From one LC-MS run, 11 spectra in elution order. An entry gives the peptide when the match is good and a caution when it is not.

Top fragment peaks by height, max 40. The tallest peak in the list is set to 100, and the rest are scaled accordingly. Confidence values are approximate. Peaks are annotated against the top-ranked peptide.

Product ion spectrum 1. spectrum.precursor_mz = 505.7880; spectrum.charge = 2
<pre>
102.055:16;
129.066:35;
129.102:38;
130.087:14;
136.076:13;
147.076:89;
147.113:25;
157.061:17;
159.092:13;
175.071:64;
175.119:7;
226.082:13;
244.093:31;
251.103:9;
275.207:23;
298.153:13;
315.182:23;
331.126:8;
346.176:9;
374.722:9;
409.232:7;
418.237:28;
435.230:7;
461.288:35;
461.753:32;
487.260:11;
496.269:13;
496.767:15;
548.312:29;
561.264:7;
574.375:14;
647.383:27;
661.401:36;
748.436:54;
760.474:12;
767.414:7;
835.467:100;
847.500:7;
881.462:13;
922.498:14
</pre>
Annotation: 175.119: y1; 548.312: y5; 647.383: y6; 760.474: y7; 847.500: y8; 251.103: b2; 346.176: b3-H2O; 136.076: immonium Y
Shortlist:
* YSIVTSGKR | 90%
Error: +5.7 ppm | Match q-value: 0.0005 | Observed mass: 1009.561 Da
Likely also present: SSSSSIWKK, 2+, precursor 505.27. Ions: 147.113: y1; 175.071: b2; 275.207: y2; 461.288: y3; 574.375: y4; 661.401: y5; 748.436: y6; 835.467: y7; 922.498: y8

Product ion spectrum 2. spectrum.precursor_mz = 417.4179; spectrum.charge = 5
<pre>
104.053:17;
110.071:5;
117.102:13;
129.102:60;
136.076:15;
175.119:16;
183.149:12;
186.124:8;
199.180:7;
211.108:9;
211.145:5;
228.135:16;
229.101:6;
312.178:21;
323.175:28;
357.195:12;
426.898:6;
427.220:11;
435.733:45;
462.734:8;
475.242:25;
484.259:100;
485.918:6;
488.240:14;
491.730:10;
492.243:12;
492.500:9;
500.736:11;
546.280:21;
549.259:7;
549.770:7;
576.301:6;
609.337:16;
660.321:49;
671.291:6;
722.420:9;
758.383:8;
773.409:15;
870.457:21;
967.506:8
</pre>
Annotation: 175.119: y1; 312.178: y2; 475.242: y3; 546.280: y4; 660.321: y5; 773.409: y6; 870.457: y7; 435.733: y7++; 967.506: y8; 484.259: y8++; 323.175: y8+++; 576.301: y15+++; 228.135: b2; 427.220: y7-NH3++; 211.108: b2-NH3; 183.149: internal-PL-CO; 186.124: internal-GK; 211.145: internal-PL; 229.101: internal-PM; 357.195: internal-KPM; 488.240: internal-PMKM; 104.053: immonium M; 110.071: immonium H; 136.076: immonium Y
Shortlist:
* VQESGKPMKMPPLNAYHR | 99%
Error: +1.4 ppm | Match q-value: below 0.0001 | Observed mass: 2082.053 Da

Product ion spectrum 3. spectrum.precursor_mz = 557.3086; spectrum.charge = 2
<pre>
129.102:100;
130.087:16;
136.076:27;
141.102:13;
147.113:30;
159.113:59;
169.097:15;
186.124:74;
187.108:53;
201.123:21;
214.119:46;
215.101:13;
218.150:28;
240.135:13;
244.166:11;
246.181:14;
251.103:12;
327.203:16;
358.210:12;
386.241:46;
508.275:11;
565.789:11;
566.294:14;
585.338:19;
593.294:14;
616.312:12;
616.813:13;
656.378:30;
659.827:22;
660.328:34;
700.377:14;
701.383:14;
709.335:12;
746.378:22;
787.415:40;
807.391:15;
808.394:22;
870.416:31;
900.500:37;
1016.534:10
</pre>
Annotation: 147.113: y1; 244.166: y2; 358.210: y3; 585.338: y6; 656.378: y7; 787.415: y8; 900.500: y9; 214.119: b2; 327.203: b3; 129.102: y1-H2O; 130.087: y1-NH3; 186.124: a2
Shortlist:
* NVIMAGGINPK | 99%
Error: +1.3 ppm | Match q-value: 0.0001 | Observed mass: 1112.603 Da
Likely also present: VKDYSVDVSTDGEKWQPAAK, 4+, precursor 556.53. Ions: 218.150: y2; 386.241: y4; 593.294: b5; 700.377: y6; 807.391: b7

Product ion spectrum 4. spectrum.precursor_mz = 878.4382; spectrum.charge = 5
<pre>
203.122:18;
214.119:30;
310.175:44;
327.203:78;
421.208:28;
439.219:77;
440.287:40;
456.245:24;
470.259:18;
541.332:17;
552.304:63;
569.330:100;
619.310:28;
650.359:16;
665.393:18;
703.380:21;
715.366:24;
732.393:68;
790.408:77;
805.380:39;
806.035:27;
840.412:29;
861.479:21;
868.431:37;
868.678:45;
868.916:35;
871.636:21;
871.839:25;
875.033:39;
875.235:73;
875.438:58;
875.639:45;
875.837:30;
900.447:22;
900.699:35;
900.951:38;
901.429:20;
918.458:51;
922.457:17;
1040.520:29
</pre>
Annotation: 703.380: y6; 790.408: y7; 918.458: y8; 900.447: y8-H2O; 901.429: y8-NH3; 203.122: a2; 875.033: prec-NH3^5; 875.235: prec-NH3^5 iso1; 875.438: prec-NH3^5 iso2; 875.639: prec-NH3^5 iso3
Shortlist:
* MVNEGHEVGNHTWNHVYLSKVPREKAESQLQSTNEAIR | 60%
Observed mass: 4387.155 Da

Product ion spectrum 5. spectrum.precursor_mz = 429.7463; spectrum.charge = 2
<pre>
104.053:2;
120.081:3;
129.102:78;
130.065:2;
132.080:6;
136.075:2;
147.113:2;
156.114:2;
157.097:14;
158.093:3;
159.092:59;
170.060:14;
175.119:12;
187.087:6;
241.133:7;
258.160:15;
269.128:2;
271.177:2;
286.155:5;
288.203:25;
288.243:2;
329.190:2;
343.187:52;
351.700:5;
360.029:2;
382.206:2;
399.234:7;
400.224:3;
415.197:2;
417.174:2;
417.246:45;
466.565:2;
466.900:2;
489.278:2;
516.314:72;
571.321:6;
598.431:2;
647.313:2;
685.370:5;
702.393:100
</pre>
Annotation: 175.119: y1; 288.203: y2; 417.246: y3; 516.314: y4; 702.393: y5; 351.700: y5++; 157.097: b2; 158.093: y1-NH3; 271.177: y2-NH3; 399.234: y3-H2O; 400.224: y3-NH3; 685.370: y5-NH3; 343.187: y5-NH3++; 129.102: a2; 258.160: internal-VW-CO; 286.155: internal-VW; 415.197: internal-WVE; 159.092: immonium W
Shortlist:
* GVWVELR | 99%
Error: +2.5 ppm | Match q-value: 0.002 | Observed mass: 857.478 Da

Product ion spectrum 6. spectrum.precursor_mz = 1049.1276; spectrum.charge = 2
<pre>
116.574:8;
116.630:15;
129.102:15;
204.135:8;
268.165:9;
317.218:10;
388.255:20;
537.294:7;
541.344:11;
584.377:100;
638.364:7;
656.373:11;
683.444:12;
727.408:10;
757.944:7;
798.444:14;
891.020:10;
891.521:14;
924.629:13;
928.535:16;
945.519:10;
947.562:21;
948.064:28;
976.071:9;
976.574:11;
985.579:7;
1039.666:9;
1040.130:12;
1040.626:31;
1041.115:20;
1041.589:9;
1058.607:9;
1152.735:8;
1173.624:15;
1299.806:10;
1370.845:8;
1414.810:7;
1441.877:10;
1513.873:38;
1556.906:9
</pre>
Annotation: 204.135: y2; 317.218: y3; 388.255: y4; 584.377: y6; 683.444: y7; 924.629: y9; 1152.735: y11; 1299.806: y12; 1370.845: y13; 1441.877: y14; 1556.906: y15; 928.535: y18++; 541.344: b5; 656.373: b6; 727.408: b7; 798.444: b8; 945.519: b9; 1058.607: b10; 1173.624: b11; 1414.810: b13; 1513.873: b14; 891.020: b17++; 947.562: b18++; 976.071: b19++; 129.102: y1-H2O; 638.364: b6-H2O; 1040.130: prec-H2O++; 268.165: internal-PVA; 891.521: b17++ iso1; 948.064: b18++ iso1; 976.574: b19++ iso1
Shortlist:
* LKNGKDAAFLDKLVPVALGK | 99%
Error: +2.3 ppm | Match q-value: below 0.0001 | Observed mass: 2096.241 Da

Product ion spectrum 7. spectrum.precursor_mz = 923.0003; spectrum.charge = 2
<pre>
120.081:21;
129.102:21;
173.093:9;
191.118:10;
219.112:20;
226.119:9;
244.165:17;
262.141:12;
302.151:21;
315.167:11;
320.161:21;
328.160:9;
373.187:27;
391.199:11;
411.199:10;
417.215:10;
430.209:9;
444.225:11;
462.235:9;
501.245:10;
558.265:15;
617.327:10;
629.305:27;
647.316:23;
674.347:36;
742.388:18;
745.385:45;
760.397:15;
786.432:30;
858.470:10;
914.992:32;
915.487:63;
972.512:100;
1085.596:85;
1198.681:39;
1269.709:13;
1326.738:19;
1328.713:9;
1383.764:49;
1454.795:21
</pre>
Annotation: 262.141: y2; 617.327: y5; 674.347: y6; 745.385: y7; 858.470: y8; 915.487: y9; 972.512: y10; 1085.596: y11; 1198.681: y12; 1269.709: y13; 1326.738: y14; 1383.764: y15; 1454.795: y16; 219.112: b2; 320.161: b3; 391.199: b4; 462.235: b5; 647.316: b8; 760.397: b9; 129.102: y1-H2O; 302.151: b3-H2O; 373.187: b4-H2O; 444.225: b5-H2O; 501.245: b6-H2O; 558.265: b7-H2O; 629.305: b8-H2O; 742.388: b9-H2O; 191.118: a2; 173.093: internal-AT; 315.167: internal-ATAA; 120.081: immonium F
Shortlist:
* FATAAGGAILGGIAGNQIDK | 99%
Error: +3.7 ppm | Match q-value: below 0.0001 | Observed mass: 1843.986 Da

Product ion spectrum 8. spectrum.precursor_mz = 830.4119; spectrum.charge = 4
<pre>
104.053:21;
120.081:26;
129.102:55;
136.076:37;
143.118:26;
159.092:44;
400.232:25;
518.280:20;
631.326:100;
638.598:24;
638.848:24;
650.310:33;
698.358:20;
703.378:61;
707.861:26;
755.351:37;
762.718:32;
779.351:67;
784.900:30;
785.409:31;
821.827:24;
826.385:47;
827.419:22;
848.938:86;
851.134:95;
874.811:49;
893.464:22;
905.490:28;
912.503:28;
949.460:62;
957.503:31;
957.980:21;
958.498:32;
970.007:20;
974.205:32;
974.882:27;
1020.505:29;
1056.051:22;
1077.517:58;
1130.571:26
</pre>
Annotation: 400.232: y4; 650.310: y6; 779.351: y7; 949.460: y9; 1020.505: y10; 1077.517: y11; 755.351: y15++; 703.378: b13++; 784.900: b14++; 848.938: b15++; 905.490: b16++; 970.007: b17++; 1056.051: b19++; 104.053: immonium M; 120.081: immonium F; 136.076: immonium Y
Shortlist:
* KTLNPRDPESAPVYQLETAMGAGIECFPGAR | 90%
Error: +0.4 ppm | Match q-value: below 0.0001 | Observed mass: 3317.618 Da

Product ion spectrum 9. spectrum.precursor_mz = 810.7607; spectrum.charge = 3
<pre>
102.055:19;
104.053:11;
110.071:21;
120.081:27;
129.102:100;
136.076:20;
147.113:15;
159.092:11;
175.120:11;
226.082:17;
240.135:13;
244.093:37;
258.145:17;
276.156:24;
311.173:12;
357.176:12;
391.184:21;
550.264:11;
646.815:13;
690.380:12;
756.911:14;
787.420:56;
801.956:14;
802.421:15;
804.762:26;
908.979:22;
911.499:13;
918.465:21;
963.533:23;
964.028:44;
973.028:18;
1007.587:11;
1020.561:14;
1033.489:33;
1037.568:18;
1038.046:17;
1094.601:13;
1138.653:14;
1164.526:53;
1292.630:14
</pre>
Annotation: 147.113: y1; 276.156: y2; 391.184: y3; 690.380: y6; 787.420: y7; 918.465: y8; 1033.489: y9; 1164.526: y10; 1292.630: y11; 646.815: y11++; 908.979: y16++; 973.028: y17++; 1037.568: y18++; 244.093: b2; 357.176: b3; 1138.653: b10; 756.911: b13++; 1020.561: b18++; 129.102: y1-H2O; 258.145: y2-H2O; 964.028: y17-H2O++; 226.082: b2-H2O; 102.055: a1; 804.762: prec-H2O+++; 104.053: immonium M
Shortlist:
* ENIEKALLNLKMDMPSLVDEK | 99%
Error: +2.3 ppm | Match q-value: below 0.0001 | Observed mass: 2429.260 Da

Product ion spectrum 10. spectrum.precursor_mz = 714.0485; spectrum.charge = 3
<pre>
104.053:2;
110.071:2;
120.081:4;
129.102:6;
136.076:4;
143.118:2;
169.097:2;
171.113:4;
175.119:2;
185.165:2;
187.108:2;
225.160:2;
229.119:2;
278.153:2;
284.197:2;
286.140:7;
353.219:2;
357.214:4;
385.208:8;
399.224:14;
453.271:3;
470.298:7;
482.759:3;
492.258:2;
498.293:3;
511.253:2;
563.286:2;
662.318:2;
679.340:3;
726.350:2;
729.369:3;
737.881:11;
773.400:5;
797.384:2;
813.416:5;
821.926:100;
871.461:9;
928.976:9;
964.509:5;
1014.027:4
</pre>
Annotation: 175.119: y1; 964.509: y7; 482.759: y7++; 737.881: y12++; 773.400: y13++; 821.926: y14++; 871.461: y15++; 928.976: y16++; 1014.027: y18++; 171.113: b2; 284.197: b3; 399.224: b4; 498.293: b5; 729.369: y12-NH3++; 813.416: y14-NH3++; 143.118: a2; 470.298: a5; 169.097: internal-PA; 229.119: internal-LD; 286.140: internal-GLD; 385.208: internal-GLDV; 511.253: internal-PNLAD; 136.076: immonium Y
Shortlist:
* LGLDVPAPNLADWQRYVGR | 99%
Error: +0.5 ppm | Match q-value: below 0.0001 | Observed mass: 2139.124 Da

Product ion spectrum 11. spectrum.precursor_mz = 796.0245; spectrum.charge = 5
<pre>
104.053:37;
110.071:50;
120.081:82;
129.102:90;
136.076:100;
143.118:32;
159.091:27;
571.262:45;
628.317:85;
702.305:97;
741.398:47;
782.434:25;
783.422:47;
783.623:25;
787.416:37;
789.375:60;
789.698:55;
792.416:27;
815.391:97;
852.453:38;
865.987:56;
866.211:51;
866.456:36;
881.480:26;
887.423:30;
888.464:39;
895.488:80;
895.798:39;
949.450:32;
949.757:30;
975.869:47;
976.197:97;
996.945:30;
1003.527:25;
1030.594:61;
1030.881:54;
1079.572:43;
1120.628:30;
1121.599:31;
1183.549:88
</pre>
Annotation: 628.317: y6; 741.398: y7; 888.464: y8; 1121.599: y30+++; 887.423: b9; 975.869: b27+++; 143.118: a2; 792.416: prec-H2O^5; 104.053: immonium M; 110.071: immonium H; 120.081: immonium F; 136.076: immonium Y; 976.197: b27+++ iso1
Shortlist:
* GLM(ox)AKPSGEIIERPITANFREGLSVLEYFISTHGAR | 60%
Observed mass: 3975.086 Da

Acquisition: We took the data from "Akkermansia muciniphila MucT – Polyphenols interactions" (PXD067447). The sample originates from Akkermansia muciniphila ATCC BAA-835. Proteins were digested with trypsin. Acquired on Orbitrap Exploris 480 with HCD.